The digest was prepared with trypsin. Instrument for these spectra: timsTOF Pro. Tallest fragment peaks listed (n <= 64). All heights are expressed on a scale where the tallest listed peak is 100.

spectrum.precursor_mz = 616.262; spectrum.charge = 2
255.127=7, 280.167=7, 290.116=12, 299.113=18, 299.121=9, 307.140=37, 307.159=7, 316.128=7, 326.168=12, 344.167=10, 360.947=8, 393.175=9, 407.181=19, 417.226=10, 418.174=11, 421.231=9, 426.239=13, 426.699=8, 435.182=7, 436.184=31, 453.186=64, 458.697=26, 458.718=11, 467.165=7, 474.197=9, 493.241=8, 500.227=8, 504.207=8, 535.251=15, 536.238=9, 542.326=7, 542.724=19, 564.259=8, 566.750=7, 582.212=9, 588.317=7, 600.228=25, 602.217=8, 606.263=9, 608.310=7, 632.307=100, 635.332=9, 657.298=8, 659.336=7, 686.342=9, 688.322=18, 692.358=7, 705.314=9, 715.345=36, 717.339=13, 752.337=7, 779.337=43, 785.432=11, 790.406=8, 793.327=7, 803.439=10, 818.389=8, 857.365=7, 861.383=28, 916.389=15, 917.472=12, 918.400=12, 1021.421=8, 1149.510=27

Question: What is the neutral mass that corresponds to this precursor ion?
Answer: Result 1230.509 Da; calc: (m/z − 1.00728) × 2.

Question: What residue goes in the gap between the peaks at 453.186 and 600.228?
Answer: The distance between the peaks is 147.042, which fits the residue mass of methionine (M) with oxidation, 147.035.

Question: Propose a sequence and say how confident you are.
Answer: EWHM(+15.99)PVEC(+57.02)K (prob. 0.99)

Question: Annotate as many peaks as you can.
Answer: 290.116 [y2-17] | 307.140 [y2] | 316.128 [b2] | 326.168 [PVE internal] | 418.174 [y3-18] | 435.182 [b3-18] | 436.184 [y3] | 453.186 [b3] | 458.697 [y7(2+)] | 535.251 [y4] | 582.212 [b4-18] | 600.228 [b4] | 632.307 [y5] | 715.345 [y6-64] | 779.337 [y6] | 861.383 [b7-64] | 916.389 [y7]

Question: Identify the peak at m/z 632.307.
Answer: You are looking at y5 at m/z 632.307, which corresponds to the last 5 residues (PVECK), charge 1+.

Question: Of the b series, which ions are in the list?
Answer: b2, b3 and b4.